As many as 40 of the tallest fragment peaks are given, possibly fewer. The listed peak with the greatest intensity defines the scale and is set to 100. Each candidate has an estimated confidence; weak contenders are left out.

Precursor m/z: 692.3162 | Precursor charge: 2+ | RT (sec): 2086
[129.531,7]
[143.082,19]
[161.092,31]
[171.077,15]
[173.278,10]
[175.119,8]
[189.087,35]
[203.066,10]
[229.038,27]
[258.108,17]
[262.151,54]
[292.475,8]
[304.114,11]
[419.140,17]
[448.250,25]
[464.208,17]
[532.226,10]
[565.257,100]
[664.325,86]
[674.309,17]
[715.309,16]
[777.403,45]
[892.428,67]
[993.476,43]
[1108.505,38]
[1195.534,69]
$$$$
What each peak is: 175.119 y1, 262.151 y2, 464.208 y4, 565.257 y5, 664.325 y6, 777.403 y7, 892.428 y8, 993.476 y9, 1108.505 y10, 1195.534 y11, 189.087 b2, 171.077 b2-18, 258.108 b3-18, 161.092 a2, 203.066 internal SD, 304.114 internal TSD, 419.140 internal SDTD
Candidates:
- STSDTDLVTSDSR, probability 99%
Modified residues: none; Molecular formula: C53H90N16O27; Calculated monoisotopic mass: 1382.6161 Da; Error: +1.2 ppm; Matched intensity: 83%; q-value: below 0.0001; Protein: E3 ubiquitin-protein ligase HECW1 (HECW1, Q76N89); Precursor neutral mass: 1382.618 Da

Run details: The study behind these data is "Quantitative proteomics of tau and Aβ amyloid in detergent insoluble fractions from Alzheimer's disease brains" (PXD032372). This sample is of Homo sapiens origin. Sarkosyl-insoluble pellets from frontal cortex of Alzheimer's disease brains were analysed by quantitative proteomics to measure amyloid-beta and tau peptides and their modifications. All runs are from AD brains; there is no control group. Experimental condition: material: frontal cortex; clinical group: Alzheimer's disease. Digestion was done with trypsin. Mass spectrometer Orbitrap Eclipse, fragmentation HCD.